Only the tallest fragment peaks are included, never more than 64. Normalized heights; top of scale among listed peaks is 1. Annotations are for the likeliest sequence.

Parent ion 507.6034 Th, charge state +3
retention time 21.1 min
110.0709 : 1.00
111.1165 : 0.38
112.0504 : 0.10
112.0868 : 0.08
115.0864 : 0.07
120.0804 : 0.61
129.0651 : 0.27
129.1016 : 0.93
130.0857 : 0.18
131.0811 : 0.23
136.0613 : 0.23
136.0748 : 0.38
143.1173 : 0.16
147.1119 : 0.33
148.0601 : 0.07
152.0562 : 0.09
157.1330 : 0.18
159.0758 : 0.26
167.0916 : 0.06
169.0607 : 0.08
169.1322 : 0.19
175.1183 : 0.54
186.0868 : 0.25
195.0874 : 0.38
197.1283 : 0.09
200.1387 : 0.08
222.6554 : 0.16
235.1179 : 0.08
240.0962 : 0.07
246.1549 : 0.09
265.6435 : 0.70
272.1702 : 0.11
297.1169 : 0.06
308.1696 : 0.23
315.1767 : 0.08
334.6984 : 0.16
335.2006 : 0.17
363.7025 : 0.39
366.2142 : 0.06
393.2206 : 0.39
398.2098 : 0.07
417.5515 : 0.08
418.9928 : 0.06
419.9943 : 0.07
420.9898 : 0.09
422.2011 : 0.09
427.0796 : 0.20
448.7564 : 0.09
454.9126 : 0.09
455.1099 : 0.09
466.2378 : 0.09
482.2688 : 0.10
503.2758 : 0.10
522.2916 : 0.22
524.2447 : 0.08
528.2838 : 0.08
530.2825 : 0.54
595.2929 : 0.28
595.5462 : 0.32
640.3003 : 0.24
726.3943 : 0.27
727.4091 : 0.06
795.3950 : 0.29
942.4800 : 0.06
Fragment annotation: 175.1183: y1 +R, 246.1549: y2 +A, 393.2206: y3 +F, 530.2825: y4 +H, 265.6435: y4(2+), 315.1767: y5(2+) +V, 726.3943: y6 +P, 363.7025: y6(2+), 942.4800: y8 +TD, 528.2838: y9(2+) +L, 454.9126: y12(3+) +IGH, 159.0758: b2 +SA, 466.2378: b5 +IGH, 795.3950: b8 +LTD, 398.2098: b8(2+), 131.0811: a2, 167.0916: int(GH-CO), 169.1322: int(PV-CO), 195.0874: int(GH), 197.1283: int(PV), 308.1696: int(IGH), 110.0709: imm. H, 112.0868: imm. R-NH3, 120.0804: imm. F
First choice: SAIGHLTDPVHFAR
Conf.: secure, 99%
Chemical formula: C68H105N21O19 | Monoisotopic mass: 1519.7896 Da | Explained intensity: 50% | Bonds covered: 9 of 13 | Species: Caulobacter vibrioides

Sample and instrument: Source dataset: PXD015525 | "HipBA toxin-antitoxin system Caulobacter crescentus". Material from Caulobacter vibrioides NA1000 was analysed. Sample conditions: strain: NA1000; material: cells; genotype: wild type; time: exponential phase; medium: PYE; extract: SCX fraction, IMAC phosphopeptide enrichment. enzyme=trypsin. Setup: Q Exactive, HCD.